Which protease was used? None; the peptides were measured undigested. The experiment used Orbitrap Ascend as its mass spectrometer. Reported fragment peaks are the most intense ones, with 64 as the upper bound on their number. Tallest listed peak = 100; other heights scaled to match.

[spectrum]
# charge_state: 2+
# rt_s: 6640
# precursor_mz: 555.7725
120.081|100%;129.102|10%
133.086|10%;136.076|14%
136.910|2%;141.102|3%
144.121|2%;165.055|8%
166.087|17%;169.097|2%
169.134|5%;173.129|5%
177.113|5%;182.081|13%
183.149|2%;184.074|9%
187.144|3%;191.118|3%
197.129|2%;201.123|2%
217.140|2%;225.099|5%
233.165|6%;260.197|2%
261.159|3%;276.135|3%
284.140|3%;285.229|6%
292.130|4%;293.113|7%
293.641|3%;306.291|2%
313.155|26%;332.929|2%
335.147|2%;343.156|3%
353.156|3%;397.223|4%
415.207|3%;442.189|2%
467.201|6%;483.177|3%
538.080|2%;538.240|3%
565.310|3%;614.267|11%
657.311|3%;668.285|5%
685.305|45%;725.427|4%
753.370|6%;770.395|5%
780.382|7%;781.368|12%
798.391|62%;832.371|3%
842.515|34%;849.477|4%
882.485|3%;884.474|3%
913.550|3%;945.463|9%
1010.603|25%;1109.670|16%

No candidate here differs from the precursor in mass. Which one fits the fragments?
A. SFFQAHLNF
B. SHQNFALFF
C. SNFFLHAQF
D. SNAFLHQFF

SHQNFALFF, candidate B. Matched b and y ion counts: 2 for A, 10 for B, 2 for C and 4 for D.

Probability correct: 0.99
Identified fragments: 166.087: y1; 313.155: y2; 225.099: b2; 353.156: b3; 467.201: b4; 614.267: b5; 685.305: b6; 343.156: b6++; 798.391: b7; 945.463: b8; 335.147: b3-H2O; 668.285: b6-NH3; 780.382: b7-H2O; 781.368: b7-NH3; 657.311: a6; 770.395: a7; 233.165: int LF-CO; 261.159: int LF; 120.081: imm. F